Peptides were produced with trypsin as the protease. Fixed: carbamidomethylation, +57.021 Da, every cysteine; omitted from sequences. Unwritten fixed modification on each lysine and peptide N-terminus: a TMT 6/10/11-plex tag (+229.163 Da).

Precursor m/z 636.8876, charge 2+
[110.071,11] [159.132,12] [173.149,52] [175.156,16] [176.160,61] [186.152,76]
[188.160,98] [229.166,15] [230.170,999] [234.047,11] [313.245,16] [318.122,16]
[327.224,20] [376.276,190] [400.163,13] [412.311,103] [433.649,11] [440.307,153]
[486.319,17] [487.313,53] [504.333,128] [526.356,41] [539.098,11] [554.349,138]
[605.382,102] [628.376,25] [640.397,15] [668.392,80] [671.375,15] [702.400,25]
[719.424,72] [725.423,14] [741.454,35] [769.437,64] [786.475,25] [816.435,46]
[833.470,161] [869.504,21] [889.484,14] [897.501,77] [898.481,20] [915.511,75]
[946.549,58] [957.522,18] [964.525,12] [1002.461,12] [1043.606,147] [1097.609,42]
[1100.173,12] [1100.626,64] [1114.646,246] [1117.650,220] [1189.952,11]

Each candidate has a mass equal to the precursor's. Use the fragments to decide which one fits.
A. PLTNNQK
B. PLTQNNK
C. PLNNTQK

The answer is C.

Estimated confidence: confident
Ion assignments: 230.170 whole tag; 327.224 b1; 376.276 y1; 412.311 a2; 440.307 b2; 487.313 y2-17; 504.333 y2; 526.356 a3; 554.349 b3; 605.382 y3; 628.376 precursor-17(2+); 640.397 a4; 668.392 b4; 702.400 y4-17; 719.424 y4; 769.437 b5; 816.435 y5-17; 833.470 y5; 869.504 a6; 897.501 b6; 946.549 y6